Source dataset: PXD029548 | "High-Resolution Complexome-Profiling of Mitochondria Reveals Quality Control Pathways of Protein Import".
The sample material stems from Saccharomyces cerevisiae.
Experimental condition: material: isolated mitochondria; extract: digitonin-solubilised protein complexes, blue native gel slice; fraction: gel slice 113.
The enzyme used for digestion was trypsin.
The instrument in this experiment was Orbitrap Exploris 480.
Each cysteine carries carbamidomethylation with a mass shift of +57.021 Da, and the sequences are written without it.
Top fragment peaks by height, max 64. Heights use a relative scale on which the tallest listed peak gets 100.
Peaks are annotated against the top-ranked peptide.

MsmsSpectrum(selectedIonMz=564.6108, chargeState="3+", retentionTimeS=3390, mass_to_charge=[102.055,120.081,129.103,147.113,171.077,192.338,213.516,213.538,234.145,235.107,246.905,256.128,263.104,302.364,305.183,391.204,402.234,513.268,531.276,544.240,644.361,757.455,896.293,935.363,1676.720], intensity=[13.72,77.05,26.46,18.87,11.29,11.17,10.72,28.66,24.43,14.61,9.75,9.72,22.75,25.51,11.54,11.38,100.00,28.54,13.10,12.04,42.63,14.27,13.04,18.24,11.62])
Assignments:
m/z 147.113: y1 +K
m/z 234.145: y2 +S
m/z 305.183: y3 +A
m/z 402.234: y4 +P
m/z 531.276: y5 +E
m/z 644.361: y6 +L
m/z 757.455: y7 +I
m/z 263.104: b2 +FD
m/z 935.363: b8
m/z 129.103: y1-H2O
m/z 513.268: y5-H2O
m/z 235.107: a2
m/z 256.128: int PAS
m/z 102.055: E immonium
m/z 120.081: F immonium
Hits: {"FDEKNDGEILEPASK": "secure"}
Formula: C73H114N18O28
Calculated monoisotopic mass: 1690.8050 Da
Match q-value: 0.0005
Taxon: Saccharomyces cerevisiae